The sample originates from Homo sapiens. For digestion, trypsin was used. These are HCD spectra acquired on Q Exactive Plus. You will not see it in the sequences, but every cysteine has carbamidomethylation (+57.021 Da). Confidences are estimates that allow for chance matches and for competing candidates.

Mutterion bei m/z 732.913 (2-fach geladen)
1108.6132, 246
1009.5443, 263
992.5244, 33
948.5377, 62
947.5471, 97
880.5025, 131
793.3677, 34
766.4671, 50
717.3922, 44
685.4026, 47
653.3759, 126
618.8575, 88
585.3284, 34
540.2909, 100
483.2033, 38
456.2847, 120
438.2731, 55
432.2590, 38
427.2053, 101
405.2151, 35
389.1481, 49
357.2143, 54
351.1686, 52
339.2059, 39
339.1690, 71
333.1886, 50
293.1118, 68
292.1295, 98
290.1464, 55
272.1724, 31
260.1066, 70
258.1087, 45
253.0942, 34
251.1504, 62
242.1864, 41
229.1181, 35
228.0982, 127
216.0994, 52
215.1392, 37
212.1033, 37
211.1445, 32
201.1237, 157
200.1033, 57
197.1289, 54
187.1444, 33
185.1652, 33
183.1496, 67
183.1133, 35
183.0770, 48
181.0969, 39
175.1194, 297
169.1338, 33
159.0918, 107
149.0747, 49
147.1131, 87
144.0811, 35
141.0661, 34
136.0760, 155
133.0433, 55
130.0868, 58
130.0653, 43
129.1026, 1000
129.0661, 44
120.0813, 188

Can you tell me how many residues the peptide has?
Length: 12 residues.

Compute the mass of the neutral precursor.
Applying (m/z − 1.00728) × 2 yields 1463.811 Da.

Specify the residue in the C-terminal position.
Arginine [R].

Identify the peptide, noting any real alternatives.
1. DLKVENILLHDR	very strong, 99%

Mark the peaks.
175.1194 y1, 290.1464 y2, 427.2053 y3, 540.2909 y4, 653.3759 y5, 880.5025 y7, 1009.5443 y8, 1108.6132 y9, 618.8575 y10^2, 229.1181 b2, 357.2143 b3, 456.2847 b4, 585.3284 b5, 992.5244 y8-17, 339.2059 b3-18, 438.2731 b4-18, 201.1237 a2

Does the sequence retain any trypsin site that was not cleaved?
1; cleavage was missed after K3.